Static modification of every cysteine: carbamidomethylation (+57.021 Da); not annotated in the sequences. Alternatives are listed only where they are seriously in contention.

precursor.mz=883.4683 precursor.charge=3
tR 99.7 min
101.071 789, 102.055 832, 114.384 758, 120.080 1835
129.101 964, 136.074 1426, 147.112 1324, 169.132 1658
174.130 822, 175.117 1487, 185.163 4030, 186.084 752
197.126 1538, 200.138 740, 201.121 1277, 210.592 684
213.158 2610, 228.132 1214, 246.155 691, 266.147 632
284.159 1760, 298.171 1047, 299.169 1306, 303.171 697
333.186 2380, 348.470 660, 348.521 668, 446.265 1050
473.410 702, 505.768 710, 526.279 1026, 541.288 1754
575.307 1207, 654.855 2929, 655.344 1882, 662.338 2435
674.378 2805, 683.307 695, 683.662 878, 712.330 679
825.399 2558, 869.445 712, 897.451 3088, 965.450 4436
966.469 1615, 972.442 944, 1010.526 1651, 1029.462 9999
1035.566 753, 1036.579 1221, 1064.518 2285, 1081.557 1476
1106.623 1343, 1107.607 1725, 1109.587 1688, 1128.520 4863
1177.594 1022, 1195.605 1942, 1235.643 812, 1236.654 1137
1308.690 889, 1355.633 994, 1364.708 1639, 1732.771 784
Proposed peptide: VLPVTLDELELANLVGM[Oxidation]YSELSAR
Assignment confidence: high
Also possible: none close
Theoretical neutral mass: 2647.3779 Da | Mass error: +2.0 ppm | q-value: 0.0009 | Stretches of unproven order: V1-L2, P3-E10, L11-A12, N13-L14
Peak annotations: E immonium = 102.06, Y immonium = 136.07, y(1) = 175.12, a(2) = 185.16, b(2) = 213.16, y(2) = 246.16, internal PVT = 298.17, internal LAN = 299.17, y(3) = 333.19, y(4) = 446.27, internal PVTLD = 526.28, y(5) = 575.31, y(6) = 662.34, y(7) = 825.40, y(8) = 972.44, y(9) = 1029.46, b(10) = 1109.59, y(10) = 1128.52, y(12) = 1355.63

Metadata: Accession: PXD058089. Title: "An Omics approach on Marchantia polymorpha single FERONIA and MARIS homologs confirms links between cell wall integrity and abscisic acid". Sample from Marchantia polymorpha. Enzyme: trypsin. The mass spectrometer used was Q Exactive Plus, with HCD as the fragmentation method.